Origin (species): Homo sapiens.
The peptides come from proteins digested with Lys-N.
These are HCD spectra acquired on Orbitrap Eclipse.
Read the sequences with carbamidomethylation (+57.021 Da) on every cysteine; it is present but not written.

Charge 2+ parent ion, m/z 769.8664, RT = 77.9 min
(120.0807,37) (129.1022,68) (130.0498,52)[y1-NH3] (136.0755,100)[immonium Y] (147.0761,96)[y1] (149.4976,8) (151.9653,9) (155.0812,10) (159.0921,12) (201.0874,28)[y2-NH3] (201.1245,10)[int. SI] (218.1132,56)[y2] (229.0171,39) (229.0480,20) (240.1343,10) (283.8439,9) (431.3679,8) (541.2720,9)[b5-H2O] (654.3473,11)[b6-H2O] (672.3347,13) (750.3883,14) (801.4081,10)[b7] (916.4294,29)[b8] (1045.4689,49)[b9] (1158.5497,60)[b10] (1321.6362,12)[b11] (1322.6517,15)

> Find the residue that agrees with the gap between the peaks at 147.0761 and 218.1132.
The distance between the peaks is 71.0371, which fits the residue mass of alanine (A), 71.0371.

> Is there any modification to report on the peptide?
Negative.

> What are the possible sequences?
KSIDDLEDELYAQ
Estimated probability: 99%
Other candidates: nothing close

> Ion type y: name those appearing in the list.
y1 and y2.

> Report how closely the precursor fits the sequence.
Computed m/z 769.8647, giving +2.2 ppm error.

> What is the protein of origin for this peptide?
Tropomyosin alpha-1 chain (TPM1, P09493), residues 251 to 263.

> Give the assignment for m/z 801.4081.
Ion b7 is the peak at m/z 801.4081: the first 7 residues (KSIDDLE), charge 1+.